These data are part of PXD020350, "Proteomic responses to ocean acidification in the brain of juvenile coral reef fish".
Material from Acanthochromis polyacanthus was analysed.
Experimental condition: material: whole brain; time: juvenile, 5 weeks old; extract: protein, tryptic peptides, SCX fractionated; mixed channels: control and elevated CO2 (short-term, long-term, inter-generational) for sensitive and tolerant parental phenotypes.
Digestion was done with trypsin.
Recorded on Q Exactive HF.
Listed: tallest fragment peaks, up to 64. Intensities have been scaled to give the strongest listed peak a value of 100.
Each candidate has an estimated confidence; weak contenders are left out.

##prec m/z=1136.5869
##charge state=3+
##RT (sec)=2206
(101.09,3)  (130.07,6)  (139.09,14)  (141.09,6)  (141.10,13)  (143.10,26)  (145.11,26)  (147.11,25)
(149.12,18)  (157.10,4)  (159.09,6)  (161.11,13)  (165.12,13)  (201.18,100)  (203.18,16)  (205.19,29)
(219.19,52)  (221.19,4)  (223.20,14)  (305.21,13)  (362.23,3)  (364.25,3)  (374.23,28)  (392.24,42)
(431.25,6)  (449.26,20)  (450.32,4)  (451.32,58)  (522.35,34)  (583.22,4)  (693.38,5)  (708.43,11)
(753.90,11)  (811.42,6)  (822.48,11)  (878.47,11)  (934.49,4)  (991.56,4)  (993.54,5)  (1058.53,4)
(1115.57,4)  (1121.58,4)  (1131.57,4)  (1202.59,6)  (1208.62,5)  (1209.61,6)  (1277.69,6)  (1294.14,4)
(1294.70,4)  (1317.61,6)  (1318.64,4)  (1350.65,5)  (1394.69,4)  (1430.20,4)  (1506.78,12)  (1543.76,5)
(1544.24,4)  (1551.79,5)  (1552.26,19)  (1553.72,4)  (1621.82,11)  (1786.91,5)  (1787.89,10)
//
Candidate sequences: {"(+304.21)-SGPFGQIFRPDN(+0.98)FVFGQSGAGNNWAK(+304.21)": "weak", "(+304.21)-SGPFGQLFRPDN(+0.98)FVFGQSGAGNNWAK(+304.21)": "weak"}
Fragment assignments (first sequence): 159.09 immonium W; 305.21 cleaved tag; 364.25 a(1); 392.24 b(1); 431.25 b(2)-H2O; 449.26 b(2); 451.32 y(1); 522.35 y(2); 693.38 b(4); 708.43 y(3); 753.90 b(11) 2+; 811.42 b(12) 2+; 822.48 y(4); 878.47 b(6); 934.49 b(14) 2+; 991.56 b(7); 993.54 y(6); 1121.58 y(8); 1208.62 y(9); 1277.69 b(9)-NH3; 1294.70 b(9); 1350.65 b(23) 2+; 1506.78 b(11); 1621.82 b(12); 1786.91 y(14)